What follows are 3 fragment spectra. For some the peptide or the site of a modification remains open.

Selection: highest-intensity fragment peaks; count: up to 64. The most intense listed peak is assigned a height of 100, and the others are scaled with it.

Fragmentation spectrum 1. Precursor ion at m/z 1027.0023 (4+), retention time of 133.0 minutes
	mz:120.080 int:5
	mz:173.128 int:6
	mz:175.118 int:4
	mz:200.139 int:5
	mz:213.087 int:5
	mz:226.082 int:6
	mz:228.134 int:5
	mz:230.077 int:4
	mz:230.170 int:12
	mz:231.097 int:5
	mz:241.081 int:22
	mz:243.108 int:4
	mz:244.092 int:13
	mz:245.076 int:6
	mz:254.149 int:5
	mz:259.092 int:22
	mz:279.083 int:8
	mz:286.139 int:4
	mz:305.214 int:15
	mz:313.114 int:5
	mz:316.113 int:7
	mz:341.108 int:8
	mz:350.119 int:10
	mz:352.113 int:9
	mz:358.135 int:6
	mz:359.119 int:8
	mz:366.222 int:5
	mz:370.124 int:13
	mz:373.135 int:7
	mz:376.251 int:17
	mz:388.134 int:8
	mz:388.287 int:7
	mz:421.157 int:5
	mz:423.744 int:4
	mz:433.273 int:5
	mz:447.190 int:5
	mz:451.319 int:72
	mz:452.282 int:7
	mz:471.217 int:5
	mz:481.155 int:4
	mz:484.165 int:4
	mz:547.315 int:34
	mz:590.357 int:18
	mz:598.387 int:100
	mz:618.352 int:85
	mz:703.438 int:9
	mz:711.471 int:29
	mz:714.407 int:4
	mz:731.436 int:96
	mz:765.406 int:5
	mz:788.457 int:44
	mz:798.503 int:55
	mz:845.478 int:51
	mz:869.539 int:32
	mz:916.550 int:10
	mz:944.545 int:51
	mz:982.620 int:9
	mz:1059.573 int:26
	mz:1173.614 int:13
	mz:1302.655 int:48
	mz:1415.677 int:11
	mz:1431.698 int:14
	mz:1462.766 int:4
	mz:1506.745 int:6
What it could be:
#1 [TMTpro]-AGNALGGVDNEEEEELGDEAMM[Oxidation]ALDQNLASLFK[TMTpro] (50%)
#2 [TMTpro]-AGNALGGVDNEEEEELGDEAM[Oxidation]MALDQNLASLFK[TMTpro] (45%)
What each peak is for the first candidate: 451.32 = y1; 598.39 = y2; 711.47 = y3; 798.50 = y4; 869.54 = y5; 982.62 = y6; 376.25 = b1; 433.27 = b2; 547.32 = b3; 618.35 = b4; 731.44 = b5; 788.46 = b6; 845.48 = b7; 944.55 = b8; 1059.57 = b9; 1173.61 = b10; 1302.66 = b11; 1431.70 = b12; 714.41 = b5-NH3; 590.36 = a4; 703.44 = a5; 916.55 = a8; 200.14 = int(NL-CO); 226.08 = int(NE-H2O); 228.13 = int(NL); 230.08 = int(DN); 231.10 = int(EE-CO); 241.08 = int(EE-H2O); 243.11 = int(QN); 244.09 = int(NE); 245.08 = int(DE); 259.09 = int(EE); 279.08 = int(MM[Oxidation]); 286.14 = int(LGD); 316.11 = int(DEA); 341.11 = int(DNE-H2O); 350.12 = int(AMM[Oxidation]); 358.14 = int(DQN); 359.12 = int(DNE); 370.12 = int(EEE-H2O); 373.14 = int(NEE); 388.13 = int(EEE); 421.16 = int(AMM[Oxidation]A); 447.19 = int(M[Oxidation]ALD); 471.22 = int(LDQN); 120.08 = immonium F; 305.21 = whole tag

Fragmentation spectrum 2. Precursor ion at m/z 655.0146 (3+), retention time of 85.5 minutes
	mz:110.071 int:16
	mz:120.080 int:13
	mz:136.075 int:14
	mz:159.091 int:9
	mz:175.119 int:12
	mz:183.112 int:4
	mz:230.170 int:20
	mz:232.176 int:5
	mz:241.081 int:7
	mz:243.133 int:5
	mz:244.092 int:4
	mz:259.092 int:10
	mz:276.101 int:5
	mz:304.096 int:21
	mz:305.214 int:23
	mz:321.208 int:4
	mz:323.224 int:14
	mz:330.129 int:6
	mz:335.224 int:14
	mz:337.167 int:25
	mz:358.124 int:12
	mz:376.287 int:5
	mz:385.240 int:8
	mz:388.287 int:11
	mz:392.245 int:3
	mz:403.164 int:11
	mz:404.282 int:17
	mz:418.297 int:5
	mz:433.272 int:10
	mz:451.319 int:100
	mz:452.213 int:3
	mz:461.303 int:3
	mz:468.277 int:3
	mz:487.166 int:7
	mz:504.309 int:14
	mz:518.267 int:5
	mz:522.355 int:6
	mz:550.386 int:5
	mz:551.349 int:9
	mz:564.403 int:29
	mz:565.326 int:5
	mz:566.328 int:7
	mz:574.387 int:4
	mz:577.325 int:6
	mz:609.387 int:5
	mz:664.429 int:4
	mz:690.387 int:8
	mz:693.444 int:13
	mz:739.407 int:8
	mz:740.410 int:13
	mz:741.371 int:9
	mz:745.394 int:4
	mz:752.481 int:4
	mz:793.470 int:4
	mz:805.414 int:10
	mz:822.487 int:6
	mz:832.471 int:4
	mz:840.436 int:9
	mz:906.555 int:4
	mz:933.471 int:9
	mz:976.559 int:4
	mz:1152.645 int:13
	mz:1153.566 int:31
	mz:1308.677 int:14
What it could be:
#1 [TMTpro]-QAWDQMM[Oxidation]STLK[TMTpro] (55%)
#2 [TMTpro]-QAWDQM[Oxidation]MSTLK[TMTpro] (40%)
What each peak is for the first candidate: 451.32 = y1; 564.40 = y2; 752.48 = y4; 433.27 = b1; 504.31 = b2; 690.39 = b3; 805.41 = b4; 933.47 = b5; 159.09 = immonium W; 305.21 = whole tag

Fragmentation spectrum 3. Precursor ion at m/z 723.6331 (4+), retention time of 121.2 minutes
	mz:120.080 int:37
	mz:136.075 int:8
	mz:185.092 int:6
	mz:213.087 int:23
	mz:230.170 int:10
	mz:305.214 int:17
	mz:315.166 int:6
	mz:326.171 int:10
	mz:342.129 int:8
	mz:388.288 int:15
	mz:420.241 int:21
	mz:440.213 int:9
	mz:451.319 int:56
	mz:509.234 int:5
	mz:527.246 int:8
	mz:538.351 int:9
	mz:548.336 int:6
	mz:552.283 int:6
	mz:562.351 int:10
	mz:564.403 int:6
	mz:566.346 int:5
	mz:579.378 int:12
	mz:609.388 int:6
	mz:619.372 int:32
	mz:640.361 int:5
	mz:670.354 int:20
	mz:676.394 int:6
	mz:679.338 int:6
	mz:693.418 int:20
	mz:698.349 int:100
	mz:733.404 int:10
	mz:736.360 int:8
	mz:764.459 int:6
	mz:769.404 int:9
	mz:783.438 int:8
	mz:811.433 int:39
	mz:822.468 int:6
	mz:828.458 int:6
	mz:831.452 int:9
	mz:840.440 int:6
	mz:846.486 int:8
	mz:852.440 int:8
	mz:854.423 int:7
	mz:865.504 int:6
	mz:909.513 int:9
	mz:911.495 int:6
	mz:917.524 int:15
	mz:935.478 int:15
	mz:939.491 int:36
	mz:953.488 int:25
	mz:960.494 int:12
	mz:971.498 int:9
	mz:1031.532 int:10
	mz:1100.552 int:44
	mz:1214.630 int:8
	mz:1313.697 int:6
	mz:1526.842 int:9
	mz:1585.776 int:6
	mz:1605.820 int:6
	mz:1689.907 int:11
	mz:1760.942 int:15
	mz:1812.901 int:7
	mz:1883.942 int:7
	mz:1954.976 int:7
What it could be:
#1 [TMTpro]-DMFLQPDLNSLVDFSTANQK[TMTpro] (99%)
PTMs: a TMTpro tag on the N-terminus and a TMTpro tag on K20
Precursor mass error: +0.0 ppm
Backbone bonds with an ion: 11 of 19
What each peak is: 451.32 = y1; 579.38 = y2; 693.42 = y3; 764.46 = y4; 865.50 = y5; 1214.63 = y8; 1313.70 = y9; 420.24 = b1; 698.35 = b3; 811.43 = b4; 939.49 = b5; 562.35 = y2-NH3; 676.39 = y3-NH3; 670.35 = a3; 783.44 = a4; 911.50 = a5; 185.09 = int(PD-CO); 213.09 = int(PD); 315.17 = int(LNS); 326.17 = int(PDL); 440.21 = int(PDLN); 527.25 = int(PDLNS); 120.08 = immonium F; 305.21 = whole tag

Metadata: Taxon: Mus musculus. Experimental condition: material: chondrocytes; extract: total protein (unenriched); fraction: 09. The peptides result from digestion with trypsin. The peptides were measured on Orbitrap Fusion Lumos.